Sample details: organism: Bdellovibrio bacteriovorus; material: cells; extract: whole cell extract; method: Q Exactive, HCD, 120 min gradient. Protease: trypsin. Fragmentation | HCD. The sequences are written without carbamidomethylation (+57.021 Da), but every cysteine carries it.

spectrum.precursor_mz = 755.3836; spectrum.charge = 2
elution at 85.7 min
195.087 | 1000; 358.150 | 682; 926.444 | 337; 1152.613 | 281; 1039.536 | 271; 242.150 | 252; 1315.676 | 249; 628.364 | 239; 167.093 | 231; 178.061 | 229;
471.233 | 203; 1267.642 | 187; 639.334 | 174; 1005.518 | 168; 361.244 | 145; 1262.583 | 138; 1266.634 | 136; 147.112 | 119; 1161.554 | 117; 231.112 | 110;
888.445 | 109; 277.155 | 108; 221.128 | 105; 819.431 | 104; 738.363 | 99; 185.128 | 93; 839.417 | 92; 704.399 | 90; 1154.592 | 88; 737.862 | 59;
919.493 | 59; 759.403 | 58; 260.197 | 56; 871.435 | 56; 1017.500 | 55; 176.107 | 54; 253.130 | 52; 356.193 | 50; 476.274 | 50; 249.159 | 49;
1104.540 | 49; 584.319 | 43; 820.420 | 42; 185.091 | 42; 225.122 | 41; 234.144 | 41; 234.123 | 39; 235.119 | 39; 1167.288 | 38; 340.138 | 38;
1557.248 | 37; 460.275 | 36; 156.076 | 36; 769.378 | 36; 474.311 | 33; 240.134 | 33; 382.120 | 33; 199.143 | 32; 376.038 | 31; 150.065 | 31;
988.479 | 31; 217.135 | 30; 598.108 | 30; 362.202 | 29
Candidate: GHYLLSAEYDTLK
ID confidence: 99%
Other contenders: none
Modified residues: none
Calculated monoisotopic mass: 1508.7511 Da
Backbone bonds with an ion: 10 of 12
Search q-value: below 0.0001
Peak annotations:
- 147.112: y1
- 260.197: y2
- 361.244: y3
- 476.274: y4
- 639.334: y5
- 839.417: y7
- 926.444: y8
- 1039.536: y9
- 1152.613: y10
- 1315.676: y11
- 195.087: b2
- 358.150: b3
- 471.233: b4
- 584.319: b5
- 871.435: b8
- 340.138: b3-H2O
- 167.093: a2
- 249.159: int(YL-CO)
- 277.155: int(YL)
Apparently also in the isolation window: FTTGSEEMPAALEK, 2+, precursor 755.86. Ions: y4 460.275, y6 628.364, y7 759.403, y8 888.445